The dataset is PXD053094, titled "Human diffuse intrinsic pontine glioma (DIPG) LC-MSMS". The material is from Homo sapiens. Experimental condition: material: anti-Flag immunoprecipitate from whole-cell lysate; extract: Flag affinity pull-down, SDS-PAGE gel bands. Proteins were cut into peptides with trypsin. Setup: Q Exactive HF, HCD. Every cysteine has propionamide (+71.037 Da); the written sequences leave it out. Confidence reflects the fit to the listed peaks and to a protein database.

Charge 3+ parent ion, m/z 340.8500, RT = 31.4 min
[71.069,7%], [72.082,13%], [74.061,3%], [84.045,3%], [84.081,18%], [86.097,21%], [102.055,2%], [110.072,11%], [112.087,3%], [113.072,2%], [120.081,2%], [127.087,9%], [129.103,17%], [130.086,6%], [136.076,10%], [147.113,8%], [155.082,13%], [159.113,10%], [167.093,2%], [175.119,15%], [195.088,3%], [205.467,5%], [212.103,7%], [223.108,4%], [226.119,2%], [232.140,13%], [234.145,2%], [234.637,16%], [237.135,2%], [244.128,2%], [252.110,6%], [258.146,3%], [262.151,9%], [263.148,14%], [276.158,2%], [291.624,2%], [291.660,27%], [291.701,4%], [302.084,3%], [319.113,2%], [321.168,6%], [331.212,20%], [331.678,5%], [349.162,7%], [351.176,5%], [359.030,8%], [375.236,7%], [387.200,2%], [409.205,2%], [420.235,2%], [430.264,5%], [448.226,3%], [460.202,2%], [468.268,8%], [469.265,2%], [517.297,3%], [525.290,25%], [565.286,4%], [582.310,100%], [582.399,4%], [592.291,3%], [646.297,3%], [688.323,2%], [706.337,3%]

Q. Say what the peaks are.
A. {"72.082": "imm(V)", "74.061": "imm(T)", "84.081": "imm(K-NH3)", "86.097": "imm(L/I)", "112.087": "imm(R-NH3)", "159.113": "a2", "175.119": "y1", "262.151": "y2", "375.236": "y3", "409.205": "y7-NH3++", "688.323": "y6-H2O", "706.337": "y6"}

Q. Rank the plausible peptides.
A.
1) SVKDTDLSR (probable)